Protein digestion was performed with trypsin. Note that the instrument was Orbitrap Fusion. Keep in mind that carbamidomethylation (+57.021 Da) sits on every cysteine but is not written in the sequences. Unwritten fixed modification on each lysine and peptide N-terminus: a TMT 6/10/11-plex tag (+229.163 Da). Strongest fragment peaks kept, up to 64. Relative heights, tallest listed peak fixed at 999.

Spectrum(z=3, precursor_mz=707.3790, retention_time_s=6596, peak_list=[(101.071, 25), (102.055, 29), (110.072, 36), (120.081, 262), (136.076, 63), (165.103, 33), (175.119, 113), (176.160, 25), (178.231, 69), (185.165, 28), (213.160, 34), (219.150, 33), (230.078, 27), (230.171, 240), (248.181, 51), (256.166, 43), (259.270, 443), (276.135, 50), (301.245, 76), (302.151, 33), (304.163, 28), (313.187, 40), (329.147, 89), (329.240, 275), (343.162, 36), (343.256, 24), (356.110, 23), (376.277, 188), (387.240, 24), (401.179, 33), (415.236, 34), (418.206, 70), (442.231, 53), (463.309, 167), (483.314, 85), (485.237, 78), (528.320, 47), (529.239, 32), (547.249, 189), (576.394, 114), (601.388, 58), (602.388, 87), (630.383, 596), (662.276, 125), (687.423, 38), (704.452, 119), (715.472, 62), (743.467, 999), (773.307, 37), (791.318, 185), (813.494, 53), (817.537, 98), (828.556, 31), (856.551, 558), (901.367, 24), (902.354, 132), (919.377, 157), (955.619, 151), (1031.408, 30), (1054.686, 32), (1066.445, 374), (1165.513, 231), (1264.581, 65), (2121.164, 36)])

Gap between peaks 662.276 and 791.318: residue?
Peak-to-peak difference 129.042; matches glutamate (E), residue mass 129.043.

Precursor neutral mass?
With 1.00728 as the proton mass, (m/z − 1.00728) × 3 = 2119.115 Da.

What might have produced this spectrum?
VPGFLLVVFQEDENER - almost certain

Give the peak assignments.
101.071: imm Q
102.055: imm E
120.081: imm F
175.119: y1
185.165: internal LV-CO
213.160: internal LV
230.171: cleaved tag
276.135: internal FQ
301.245: a1
302.151: internal PGF
304.163: y2
329.240: b1
401.179: y3-NH3
415.236: internal PGFL
418.206: y3
483.314: b3
528.320: internal PGFLL
529.239: y4-H2O
547.249: y4
602.388: a4
630.383: b4
662.276: y5
715.472: a5
743.467: b5
773.307: y6-H2O
791.318: y6
828.556: a6
856.551: b6
901.367: y7-H2O
902.354: y7-NH3
919.377: y7
955.619: b7
1054.686: b8
1066.445: y8
1165.513: y9
1264.581: y10

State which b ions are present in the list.
b1, b3, b4, b5, b6, b7 and b8.

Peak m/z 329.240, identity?
m/z: 329.240 | Ion: b1 | Description: the first residue (V), charge 1+

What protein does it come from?
Putative NAD(P)H nitroreductase YfhC (yfhC, O31571), residues 99 to 114.

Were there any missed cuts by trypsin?
The peptide contains none.